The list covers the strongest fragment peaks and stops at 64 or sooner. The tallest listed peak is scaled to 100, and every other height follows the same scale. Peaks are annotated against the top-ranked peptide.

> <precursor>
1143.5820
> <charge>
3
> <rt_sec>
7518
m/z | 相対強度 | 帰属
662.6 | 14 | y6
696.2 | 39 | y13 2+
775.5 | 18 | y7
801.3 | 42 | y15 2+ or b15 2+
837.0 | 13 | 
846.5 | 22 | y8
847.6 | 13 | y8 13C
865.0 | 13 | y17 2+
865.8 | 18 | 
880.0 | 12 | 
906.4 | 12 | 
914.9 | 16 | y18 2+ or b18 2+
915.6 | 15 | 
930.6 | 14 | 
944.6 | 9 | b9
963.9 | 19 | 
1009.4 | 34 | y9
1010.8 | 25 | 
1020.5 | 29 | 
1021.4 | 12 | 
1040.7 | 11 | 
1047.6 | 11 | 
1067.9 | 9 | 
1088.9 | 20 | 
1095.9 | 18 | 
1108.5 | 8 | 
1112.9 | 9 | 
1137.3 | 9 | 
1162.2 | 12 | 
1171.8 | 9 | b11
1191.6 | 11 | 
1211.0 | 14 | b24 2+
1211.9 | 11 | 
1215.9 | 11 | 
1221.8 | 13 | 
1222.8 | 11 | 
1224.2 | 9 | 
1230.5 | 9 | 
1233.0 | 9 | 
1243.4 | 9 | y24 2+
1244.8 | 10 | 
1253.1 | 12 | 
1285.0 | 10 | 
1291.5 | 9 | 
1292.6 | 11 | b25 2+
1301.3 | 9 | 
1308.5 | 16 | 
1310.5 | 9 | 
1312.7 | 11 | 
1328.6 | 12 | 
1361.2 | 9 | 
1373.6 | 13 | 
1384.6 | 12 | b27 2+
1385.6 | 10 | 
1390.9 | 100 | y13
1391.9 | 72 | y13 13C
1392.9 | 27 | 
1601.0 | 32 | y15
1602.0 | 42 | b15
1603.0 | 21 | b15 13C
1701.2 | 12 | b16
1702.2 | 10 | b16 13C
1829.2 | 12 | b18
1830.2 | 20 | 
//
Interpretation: SLAEMGLIEKVGEEDVGAPIPANVYALTAEGER (prob. 90%)
Modified residues: none
Intensity explained: 52%
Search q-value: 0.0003
Source protein: Winged helix-turn-helix transcriptional regulator (JK351_19885, A0A8T5CSR3)
Taxon: Haloferax volcanii
Precursor neutral mass: 3427.724 Da

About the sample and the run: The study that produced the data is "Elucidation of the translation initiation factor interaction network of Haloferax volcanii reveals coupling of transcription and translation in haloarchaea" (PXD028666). The sample analysed here came from Haloferax volcanii. Recorded for this sample: material: cytoplasmic extract, nickel affinity eluate; extract: His6-tag co-affinity isolation, tryptic digest. Protease used: trypsin. Instrument: LTQ Orbitrap Velos; fragmentation: CID. The fragment scans are low resolution (about ±0.5 m/z).